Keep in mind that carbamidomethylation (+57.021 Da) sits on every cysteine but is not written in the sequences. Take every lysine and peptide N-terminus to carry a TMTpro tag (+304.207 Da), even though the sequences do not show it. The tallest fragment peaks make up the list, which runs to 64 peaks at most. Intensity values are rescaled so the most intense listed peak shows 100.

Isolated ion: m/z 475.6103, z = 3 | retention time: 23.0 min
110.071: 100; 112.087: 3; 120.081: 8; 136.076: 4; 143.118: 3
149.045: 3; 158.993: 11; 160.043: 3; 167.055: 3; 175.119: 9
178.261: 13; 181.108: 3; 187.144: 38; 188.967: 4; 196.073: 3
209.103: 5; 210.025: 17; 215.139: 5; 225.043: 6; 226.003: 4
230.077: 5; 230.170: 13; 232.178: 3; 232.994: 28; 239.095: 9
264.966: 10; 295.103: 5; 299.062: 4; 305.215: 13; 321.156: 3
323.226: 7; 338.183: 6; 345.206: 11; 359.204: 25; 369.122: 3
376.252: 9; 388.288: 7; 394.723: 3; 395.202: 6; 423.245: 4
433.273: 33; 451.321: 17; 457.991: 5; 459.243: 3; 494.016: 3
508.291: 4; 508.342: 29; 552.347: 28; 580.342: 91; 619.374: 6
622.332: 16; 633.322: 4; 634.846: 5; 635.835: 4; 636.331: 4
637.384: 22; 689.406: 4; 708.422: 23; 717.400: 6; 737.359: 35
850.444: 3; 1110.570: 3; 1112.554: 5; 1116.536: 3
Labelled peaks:
451.321 → y(1)
508.342 → y(2)
637.384 → y(3)
708.422 → y(4)
423.245 → y(5)++
376.252 → b(1)
433.273 → b(2)
580.342 → b(3)
717.400 → b(4)
359.204 → b(4)++
394.723 → b(5)++
459.243 → b(6)++
619.374 → y(3)-H2O
552.347 → a(3)
689.406 → a(4)
181.108 → HA-CO internal
209.103 → HA internal
110.071 → H immonium
120.081 → F immonium
305.215 → intact tag
Ranking:
#1 AGFHAEGK (confidence 0.99)
Modifications: only the fixed ones; Calculated monoisotopic mass: 1423.8069 Da; Precursor mass error: +1.5 ppm; Share of listed intensity explained: 56%; Cleavages seen: 7 of 7; Source protein: Leucine-rich repeat-containing protein 40 (Lrrc40, Q9CRC8); Protein positions: 14-21; Taxon: Mus musculus; Precursor neutral mass: 1423.809 Da; Residues whose order the peaks leave open: none

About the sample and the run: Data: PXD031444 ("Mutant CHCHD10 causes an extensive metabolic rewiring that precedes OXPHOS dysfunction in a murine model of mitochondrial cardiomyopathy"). Source species: Mus musculus. Recorded for this sample: material: heart. Proteolytic enzyme: trypsin. Fragmentation by HCD; spectra measured on Orbitrap Fusion Lumos.